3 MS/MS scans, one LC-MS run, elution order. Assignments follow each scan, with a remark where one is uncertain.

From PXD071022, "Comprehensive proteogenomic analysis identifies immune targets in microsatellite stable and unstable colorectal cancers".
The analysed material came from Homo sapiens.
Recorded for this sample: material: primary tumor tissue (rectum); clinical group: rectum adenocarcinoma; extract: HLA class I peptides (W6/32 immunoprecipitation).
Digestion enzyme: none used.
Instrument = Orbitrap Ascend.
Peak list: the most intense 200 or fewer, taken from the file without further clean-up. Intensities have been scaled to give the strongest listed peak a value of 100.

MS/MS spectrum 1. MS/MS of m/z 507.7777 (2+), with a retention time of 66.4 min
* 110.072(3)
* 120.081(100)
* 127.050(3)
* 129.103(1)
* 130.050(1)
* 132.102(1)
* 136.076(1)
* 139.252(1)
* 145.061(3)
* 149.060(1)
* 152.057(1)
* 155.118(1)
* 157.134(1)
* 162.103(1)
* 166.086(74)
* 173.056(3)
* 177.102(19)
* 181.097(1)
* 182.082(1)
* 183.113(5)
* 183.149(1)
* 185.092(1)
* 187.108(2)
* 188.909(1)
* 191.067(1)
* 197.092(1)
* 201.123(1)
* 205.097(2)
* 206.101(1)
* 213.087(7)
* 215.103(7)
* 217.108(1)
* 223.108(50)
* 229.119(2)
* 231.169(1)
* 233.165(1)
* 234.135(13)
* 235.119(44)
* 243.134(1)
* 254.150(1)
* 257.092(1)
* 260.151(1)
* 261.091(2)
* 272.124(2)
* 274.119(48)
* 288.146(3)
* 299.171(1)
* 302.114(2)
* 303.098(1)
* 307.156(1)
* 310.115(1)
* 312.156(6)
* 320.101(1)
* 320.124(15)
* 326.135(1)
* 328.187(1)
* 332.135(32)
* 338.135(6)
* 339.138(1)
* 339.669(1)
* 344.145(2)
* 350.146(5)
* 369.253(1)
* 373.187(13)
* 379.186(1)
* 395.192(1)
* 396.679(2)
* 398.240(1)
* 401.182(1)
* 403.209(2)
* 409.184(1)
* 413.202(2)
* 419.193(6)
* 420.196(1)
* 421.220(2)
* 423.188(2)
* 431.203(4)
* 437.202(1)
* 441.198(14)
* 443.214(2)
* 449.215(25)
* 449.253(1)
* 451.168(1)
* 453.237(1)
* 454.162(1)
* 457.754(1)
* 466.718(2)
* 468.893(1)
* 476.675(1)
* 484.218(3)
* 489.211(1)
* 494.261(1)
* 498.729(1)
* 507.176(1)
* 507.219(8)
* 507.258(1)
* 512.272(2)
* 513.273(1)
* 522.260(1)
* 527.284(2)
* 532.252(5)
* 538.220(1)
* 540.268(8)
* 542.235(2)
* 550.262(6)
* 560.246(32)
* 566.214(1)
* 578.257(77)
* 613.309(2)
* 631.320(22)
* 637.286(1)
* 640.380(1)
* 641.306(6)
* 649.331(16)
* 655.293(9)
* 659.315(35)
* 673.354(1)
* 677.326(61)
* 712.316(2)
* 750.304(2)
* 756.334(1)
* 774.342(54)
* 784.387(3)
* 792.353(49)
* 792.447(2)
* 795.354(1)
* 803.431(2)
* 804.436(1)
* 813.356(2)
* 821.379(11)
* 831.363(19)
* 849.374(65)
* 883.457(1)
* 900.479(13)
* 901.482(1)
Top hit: no reliable match
Some peaks fit a peptide that may have been co-isolated: HPDVEVDGF (2+), giving 166.086 = y1 | 223.108 = y2 | 235.119 = b2 | 338.135 = y3 | 350.146 = b3 | 437.202 = y4 | 449.215 = b4 | 578.257 = b5 | 677.326 = b6 | 792.353 = b7 | 849.374 = b8

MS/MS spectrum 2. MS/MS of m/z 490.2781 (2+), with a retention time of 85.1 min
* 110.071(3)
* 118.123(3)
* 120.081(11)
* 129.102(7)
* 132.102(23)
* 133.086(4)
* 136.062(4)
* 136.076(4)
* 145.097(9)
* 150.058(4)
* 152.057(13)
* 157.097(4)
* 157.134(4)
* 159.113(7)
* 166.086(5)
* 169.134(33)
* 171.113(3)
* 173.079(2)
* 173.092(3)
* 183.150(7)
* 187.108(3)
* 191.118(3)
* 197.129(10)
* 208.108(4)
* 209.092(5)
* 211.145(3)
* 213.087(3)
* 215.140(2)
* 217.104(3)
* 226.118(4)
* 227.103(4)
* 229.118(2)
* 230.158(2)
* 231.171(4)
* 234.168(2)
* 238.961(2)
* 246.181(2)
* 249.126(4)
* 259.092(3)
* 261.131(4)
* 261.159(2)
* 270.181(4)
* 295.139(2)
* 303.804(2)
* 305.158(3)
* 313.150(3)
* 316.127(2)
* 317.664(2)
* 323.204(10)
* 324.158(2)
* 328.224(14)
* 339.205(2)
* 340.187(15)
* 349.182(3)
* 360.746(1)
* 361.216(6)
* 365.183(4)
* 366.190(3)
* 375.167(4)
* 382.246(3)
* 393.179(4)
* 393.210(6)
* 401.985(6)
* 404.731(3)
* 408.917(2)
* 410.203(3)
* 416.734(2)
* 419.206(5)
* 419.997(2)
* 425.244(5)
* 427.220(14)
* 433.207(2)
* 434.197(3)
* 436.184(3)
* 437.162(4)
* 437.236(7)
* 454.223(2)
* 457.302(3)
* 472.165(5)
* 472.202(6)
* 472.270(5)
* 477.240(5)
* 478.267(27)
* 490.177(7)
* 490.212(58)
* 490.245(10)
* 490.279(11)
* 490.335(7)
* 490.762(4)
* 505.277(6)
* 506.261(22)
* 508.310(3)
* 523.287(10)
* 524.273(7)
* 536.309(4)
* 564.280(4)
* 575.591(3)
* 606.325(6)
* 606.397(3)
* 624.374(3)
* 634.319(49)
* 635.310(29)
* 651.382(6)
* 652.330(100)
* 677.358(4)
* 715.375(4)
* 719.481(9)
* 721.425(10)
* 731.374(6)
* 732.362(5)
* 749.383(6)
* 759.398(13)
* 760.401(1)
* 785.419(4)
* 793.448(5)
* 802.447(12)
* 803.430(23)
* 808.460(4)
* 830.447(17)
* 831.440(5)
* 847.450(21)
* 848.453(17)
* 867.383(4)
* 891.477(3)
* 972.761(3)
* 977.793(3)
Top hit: QPSPLEPVI (firm)
Precursor mass error: +3.1 ppm
Matched intensity: 39%
Peaks accounted for: 132.102 = y1 | 208.108 = b2-H2O | 209.092 = b2-NH3 | 226.118 = b2 | 231.171 = y2 | 295.139 = b3-H2O | 313.150 = b3 | 328.224 = y3 | 340.187 = internal PLE | 393.179 = b4-NH3 | 410.203 = b4 | 427.220 = internal SPLE | 437.236 = internal PLEP | 490.279 = p^2 | 505.277 = b5-H2O | 506.261 = b5-NH3 | 523.287 = b5 | 524.273 = internal PSPLE | 536.309 = internal PLEPV | 634.319 = b6-H2O | 635.310 = b6-NH3 | 652.330 = b6 | 731.374 = b7-H2O | 732.362 = b7-NH3 | 749.383 = b7 | 830.447 = b8-H2O

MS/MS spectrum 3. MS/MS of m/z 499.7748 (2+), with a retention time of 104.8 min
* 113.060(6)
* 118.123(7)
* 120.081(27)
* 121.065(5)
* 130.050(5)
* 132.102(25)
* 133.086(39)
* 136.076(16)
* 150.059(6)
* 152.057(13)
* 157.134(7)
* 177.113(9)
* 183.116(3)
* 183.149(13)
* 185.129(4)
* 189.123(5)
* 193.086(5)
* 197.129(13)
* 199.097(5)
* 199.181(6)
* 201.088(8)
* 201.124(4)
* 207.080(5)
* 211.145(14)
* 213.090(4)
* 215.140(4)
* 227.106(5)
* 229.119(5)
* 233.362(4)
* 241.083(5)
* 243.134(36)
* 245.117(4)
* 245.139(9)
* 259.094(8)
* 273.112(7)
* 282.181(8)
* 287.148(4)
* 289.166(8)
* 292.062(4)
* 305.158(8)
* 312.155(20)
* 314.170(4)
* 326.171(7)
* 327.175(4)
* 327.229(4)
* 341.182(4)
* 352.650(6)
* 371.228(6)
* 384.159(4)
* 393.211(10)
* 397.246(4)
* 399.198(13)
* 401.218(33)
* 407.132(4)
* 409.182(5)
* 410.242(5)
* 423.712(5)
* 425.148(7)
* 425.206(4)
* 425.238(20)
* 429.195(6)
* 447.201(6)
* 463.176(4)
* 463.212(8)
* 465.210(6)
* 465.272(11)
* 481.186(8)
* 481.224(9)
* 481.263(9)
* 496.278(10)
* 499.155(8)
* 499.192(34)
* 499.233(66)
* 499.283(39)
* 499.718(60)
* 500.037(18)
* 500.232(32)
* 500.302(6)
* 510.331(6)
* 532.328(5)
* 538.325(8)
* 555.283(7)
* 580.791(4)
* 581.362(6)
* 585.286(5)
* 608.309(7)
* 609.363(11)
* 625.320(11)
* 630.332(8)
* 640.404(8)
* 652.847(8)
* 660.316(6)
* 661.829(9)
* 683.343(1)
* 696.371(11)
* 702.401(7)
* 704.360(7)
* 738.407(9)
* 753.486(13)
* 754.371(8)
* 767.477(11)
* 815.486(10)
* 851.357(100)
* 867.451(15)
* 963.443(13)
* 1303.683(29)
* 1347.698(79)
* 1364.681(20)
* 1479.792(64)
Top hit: PVEAVLEEI (tentative) or LPDAVLEEL (speculative)
Peaks accounted for, assuming the first: 132.102 = y1 | 197.129 = b2 | 243.134 = y2-H2O | 326.171 = b3 | 496.278 = b5 | 609.363 = b6 | 738.407 = b7 | 867.451 = b8